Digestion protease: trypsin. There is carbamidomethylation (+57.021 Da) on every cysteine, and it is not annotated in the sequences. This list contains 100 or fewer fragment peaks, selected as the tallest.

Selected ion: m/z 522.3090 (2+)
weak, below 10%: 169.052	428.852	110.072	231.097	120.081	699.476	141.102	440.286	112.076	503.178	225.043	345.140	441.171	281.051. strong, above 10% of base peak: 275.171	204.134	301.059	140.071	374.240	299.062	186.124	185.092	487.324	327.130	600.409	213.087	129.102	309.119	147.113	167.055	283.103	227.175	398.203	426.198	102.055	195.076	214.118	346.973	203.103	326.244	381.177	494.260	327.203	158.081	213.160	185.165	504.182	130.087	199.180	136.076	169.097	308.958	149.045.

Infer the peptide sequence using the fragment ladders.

Precursor m/z 522.3090 at 2+ works out to 1042.603 Da neutral mass.

Stepping through the y ions from the C-terminus, beginning from water plus a proton (19.018):
y1 147.113: +128.095 = K
y2 204.134: +57.021 = G
y3 275.171: +71.037 = A
y4 374.240: +99.069 = V
y5 487.324: +113.084 = L/I
y6 600.409: +113.085 = L/I
y7 699.476: +99.067 = V
From the last y ion to the intact peptide (MH+): 344.13 = a gap (residues unknown)

b series, reading in from the N-terminus, initial value a proton (1.007):
b2 231.097: +230.090 = a gap that may be E + T, or M + V (this step gives no order)
b3 345.140: +114.043 = N

From these steps alone: <gap 230.090>NVLLVAGK. L stands for leucine or isoleucine, which have the same mass.

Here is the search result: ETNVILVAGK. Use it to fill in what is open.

230.090 = ET (calculated 230.090)
The whole peptide comes to 1042.602 Da, against 1042.603 measured.

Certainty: 99%
Fragment matches: 102.055 is a1+; 129.102 is y1-H2O+; 130.087 is y1-NH3+; 147.113 is y1+; 186.124 is y2-H2O+; 203.103 is a2+; 204.134 is y2+; 213.087 is b2-H2O+; 231.097 is b2+; 275.171 is y3+; 326.244 is internal VIL; 327.130 is b3-H2O+; 327.203 is internal NVI; 345.140 is b3+; 374.240 is y4+; 426.198 is b4-H2O+; 440.286 is internal NVIL; 487.324 is y5+; 600.409 is y6+; 699.476 is y7+